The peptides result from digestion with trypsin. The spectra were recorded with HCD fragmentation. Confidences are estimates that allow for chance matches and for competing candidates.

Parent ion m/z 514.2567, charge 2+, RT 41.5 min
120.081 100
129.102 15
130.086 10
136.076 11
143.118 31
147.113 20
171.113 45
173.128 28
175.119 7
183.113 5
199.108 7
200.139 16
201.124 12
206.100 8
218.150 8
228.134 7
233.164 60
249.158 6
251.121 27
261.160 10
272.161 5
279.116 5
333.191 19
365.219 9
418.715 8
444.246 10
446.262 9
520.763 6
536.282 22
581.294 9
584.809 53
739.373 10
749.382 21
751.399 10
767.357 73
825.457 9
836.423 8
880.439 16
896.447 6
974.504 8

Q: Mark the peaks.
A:
| m/z | ion |
|---|---|
| 147.113 | y1 +K |
| 218.150 | y2 +A |
| 365.219 | y3 +F |
| 581.294 | y5 +TD |
| 767.357 | y7 +GE |
| 880.439 | y8 +L |
| 261.160 | b2 +FL |
| 129.102 | y1-H2O |
| 130.086 | y1-NH3 |
| 200.139 | y2-H2O |
| 201.124 | y2-NH3 |
| 233.164 | a2 |
| 143.118 | internal-LG-CO |
| 171.113 | internal-LG |
| 120.081 | immonium F |

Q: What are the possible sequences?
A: {"FLGETDFAK": "very strong, 99%"}

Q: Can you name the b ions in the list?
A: b2.

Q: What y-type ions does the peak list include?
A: y1, y2, y3, y5, y7 and y8.

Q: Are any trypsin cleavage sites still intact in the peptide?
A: The peptide contains none.